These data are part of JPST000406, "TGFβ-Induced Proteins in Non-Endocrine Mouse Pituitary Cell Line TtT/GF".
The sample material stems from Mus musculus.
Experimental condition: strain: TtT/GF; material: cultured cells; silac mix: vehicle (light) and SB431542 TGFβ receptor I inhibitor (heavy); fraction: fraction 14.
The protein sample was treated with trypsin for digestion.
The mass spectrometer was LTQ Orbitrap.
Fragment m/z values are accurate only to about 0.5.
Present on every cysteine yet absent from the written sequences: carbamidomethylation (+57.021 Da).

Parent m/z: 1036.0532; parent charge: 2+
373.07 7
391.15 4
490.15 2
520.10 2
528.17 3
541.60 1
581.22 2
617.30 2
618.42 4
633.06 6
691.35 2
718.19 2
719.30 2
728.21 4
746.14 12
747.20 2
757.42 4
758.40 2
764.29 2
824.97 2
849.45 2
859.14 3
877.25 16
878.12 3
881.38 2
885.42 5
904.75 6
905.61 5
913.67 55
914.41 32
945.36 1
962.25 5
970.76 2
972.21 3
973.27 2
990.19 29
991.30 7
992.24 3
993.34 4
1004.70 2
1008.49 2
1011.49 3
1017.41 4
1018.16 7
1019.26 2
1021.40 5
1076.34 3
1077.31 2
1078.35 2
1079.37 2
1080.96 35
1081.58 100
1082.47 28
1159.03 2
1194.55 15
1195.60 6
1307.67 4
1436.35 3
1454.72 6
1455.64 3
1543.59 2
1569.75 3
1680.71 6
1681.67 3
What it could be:
1) MIPCDFLIPVQTQHPIR(+6.02)	99%
Mods: a heavy SILAC label on R17
Molecular formula: C87[13C]6H149N25O24S2
Monoisotopic mass: 2070.0850 Da
Error: +3.3 ppm
Cleavages seen: 10 of 16
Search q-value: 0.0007
Order not fixed by the main ion series: M1-I2, P3-C4, P9-V10, T12-Q13, P15-R17
Identified fragments:
  1081.58 y9
  913.67 y15 2+
  990.19 b8
  1082.47 y9 iso1
  877.25 b7
  1194.55 y10
  746.14 b6-H2O
  373.07 y3-H2O
  991.30 b8 iso1
  1195.60 y10 iso1
  1680.71 b14
  1454.72 y12
  885.42 y7
  757.42 y6
  1307.67 y11
  391.15 y3
  1681.67 b14 iso1
  528.17 y4
  859.14 b7-H2O
  878.12 b7 iso1
  1455.64 y12 iso1
  1569.75 y13
  764.29 b6
  1543.59 b13
  758.40 y6 iso1